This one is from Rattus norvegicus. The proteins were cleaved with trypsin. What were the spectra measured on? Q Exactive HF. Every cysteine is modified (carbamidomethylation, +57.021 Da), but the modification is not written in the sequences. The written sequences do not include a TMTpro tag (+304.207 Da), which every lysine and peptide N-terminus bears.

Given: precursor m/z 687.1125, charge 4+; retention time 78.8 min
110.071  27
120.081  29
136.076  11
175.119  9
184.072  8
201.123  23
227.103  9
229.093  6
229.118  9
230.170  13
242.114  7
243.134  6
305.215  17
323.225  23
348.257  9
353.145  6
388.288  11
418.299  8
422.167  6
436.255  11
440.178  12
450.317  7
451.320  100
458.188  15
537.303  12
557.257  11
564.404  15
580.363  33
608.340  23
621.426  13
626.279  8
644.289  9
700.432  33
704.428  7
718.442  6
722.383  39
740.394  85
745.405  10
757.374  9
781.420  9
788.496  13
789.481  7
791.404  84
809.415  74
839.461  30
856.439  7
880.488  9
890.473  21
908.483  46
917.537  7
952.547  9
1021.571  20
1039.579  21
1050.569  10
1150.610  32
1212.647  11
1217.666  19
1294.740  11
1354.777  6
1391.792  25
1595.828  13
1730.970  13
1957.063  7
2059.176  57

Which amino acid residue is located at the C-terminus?
Lysine, written K.

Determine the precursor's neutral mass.
Multiplying (m/z − 1.00728) by 4 gives a neutral mass of 2744.421 Da.

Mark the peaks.
* 201.123 = internal SL
* 227.103 = internal EP
* 229.118 = internal EV
* 242.114 = internal PGS
* 243.134 = internal LE
* 305.215 = cleaved tag
* 436.255 = b1
* 451.320 = y1
* 458.188 = internal PGSSE
* 537.303 = b2
* 557.257 = internal PGSSEV
* 580.363 = y2
* 608.340 = b3
* 722.383 = b4
* 740.394 = y3
* 781.420 = a5
* 791.404 = b5-H2O
* 809.415 = b5
* 839.461 = y4
* 880.488 = a6
* 890.473 = b6-H2O
* 908.483 = b6
* 952.547 = y5
* 1021.571 = b7
* 1039.579 = y6
* 1150.610 = b8
* 1595.828 = y12

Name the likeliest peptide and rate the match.
MTANSVLEPGSSEVSLVCEK
Probability correct: 0.99

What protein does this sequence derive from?
Ro60, Y RNA binding protein (Ro60, A0ABK0LK12), residues 309 to 328.

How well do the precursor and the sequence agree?
The mass error is -0.5 ppm, as the calculated m/z is 687.1128.